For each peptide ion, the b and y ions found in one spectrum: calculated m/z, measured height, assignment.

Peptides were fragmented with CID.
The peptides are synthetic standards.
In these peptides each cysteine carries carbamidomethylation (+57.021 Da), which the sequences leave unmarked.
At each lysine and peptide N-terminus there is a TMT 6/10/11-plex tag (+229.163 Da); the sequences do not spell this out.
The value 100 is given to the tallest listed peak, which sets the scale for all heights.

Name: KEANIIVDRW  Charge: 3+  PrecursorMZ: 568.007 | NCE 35
294.218|3 "b1++", 344.692|13 "y5++", 358.739|30 "b2++", 361.198|53 "y2", 394.258|17 "b3++",
451.279|60 "b4++", 458.256|30 "y7++", 493.775|33 "y8++", 507.821|73 "b5++", 575.294|7 "y4",
613.897|27 "b7++", 671.411|100 "b8++", 688.378|17 "y5", 801.462|7 "y6", 915.505|7 "y7",
986.542|7 "y8"

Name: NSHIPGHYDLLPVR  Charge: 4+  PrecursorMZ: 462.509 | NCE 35
175.119|2 "y1", 186.124|1 "y3++", 274.187|1 "y2", 284.656|25 "b3++", 324.845|2 "b7+++",
341.198|28 "b4++", 356.721|3 "y6++", 371.240|24 "y3", 379.200|2 "b8+++", 389.724|3 "b5++",
418.235|30 "b6++", 427.243|4 "y11+++", 431.245|3 "b2", 438.253|2 "y7++", 455.237|13 "b10+++",
472.930|4 "y12+++", 484.324|7 "y4", 486.764|13 "b7++", 492.931|4 "b11+++", 506.782|9 "y8++",
525.282|1 "b12+++", 535.293|5 "y9++", 558.305|1 "b13+++", 568.304|24 "b3", 583.819|100 "y10++",
597.408|8 "y5", 625.809|10 "b9++", 640.362|11 "y11++", 681.388|6 "b4", 682.351|20 "b10++",
712.435|5 "y6", 738.893|3 "b11++", 875.499|2 "y7"

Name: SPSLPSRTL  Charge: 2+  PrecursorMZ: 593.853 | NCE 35
233.150|3 "y2", 287.171|4 "y5++", 317.202|46 "b1", 389.251|2 "y3", 435.756|1 "y8++",
476.283|2 "y4", 477.782|67 "b7++", 501.287|18 "b3", 528.306|15 "b8++", 573.336|21 "y5",
614.371|59 "b4", 686.420|5 "y6", 711.424|2 "b5", 773.452|5 "y7", 798.456|9 "b6",
870.504|100 "y8"

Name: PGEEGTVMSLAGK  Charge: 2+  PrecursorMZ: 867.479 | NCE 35
376.276|14 "y1", 384.244|5 "b2", 433.297|26 "y2", 504.334|25 "y3", 513.287|29 "b3",
617.418|12 "y4", 642.330|33 "b4", 675.860|2 "y11++", 699.351|9 "b5", 704.450|25 "y5",
800.399|19 "b6", 835.491|100 "y6", 899.467|22 "b7", 934.559|13 "y7", 1030.508|21 "b8",
1035.607|8 "y8", 1092.628|39 "y9", 1117.540|15 "b9", 1221.671|28 "y10", 1230.624|15 "b10",
1301.661|22 "b11", 1350.714|4 "y11", 1358.682|10 "b12", 1407.735|5 "y12"

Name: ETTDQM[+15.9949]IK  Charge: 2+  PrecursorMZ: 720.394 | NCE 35
359.213|12 "b1", 376.276|21 "y1", 460.260|7 "b2", 489.360|9 "y2", 541.292|1 "y7++",
561.308|5 "b3", 636.395|4 "y3", 676.335|100 "b4", 764.454|37 "y4", 804.394|9 "b5",
879.481|4 "y5", 951.429|8 "b6", 980.528|4 "y6", 1064.513|10 "b7", 1081.576|11 "y7"

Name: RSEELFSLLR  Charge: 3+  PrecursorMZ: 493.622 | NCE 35
175.119|25 "y1", 193.639|6 "b1++", 201.147|1 "y3++", 237.155|7 "b2++", 288.203|22 "y2",
301.677|31 "b3++", 318.197|3 "y5++", 366.198|49 "b4++", 386.271|1 "b1", 401.287|14 "y3",
422.740|17 "b5++", 473.303|2 "b2", 496.274|3 "b6++", 539.790|62 "b7++", 596.332|100 "b8++",
602.346|2 "b3", 635.388|45 "y5", 652.874|55 "b9++", 731.389|6 "b4", 748.472|28 "y6",
844.473|4 "b5", 877.514|10 "y7", 991.541|2 "b6", 1006.557|1 "y8", 1078.573|4 "b7",
1093.589|1 "y9", 1191.657|3 "b8"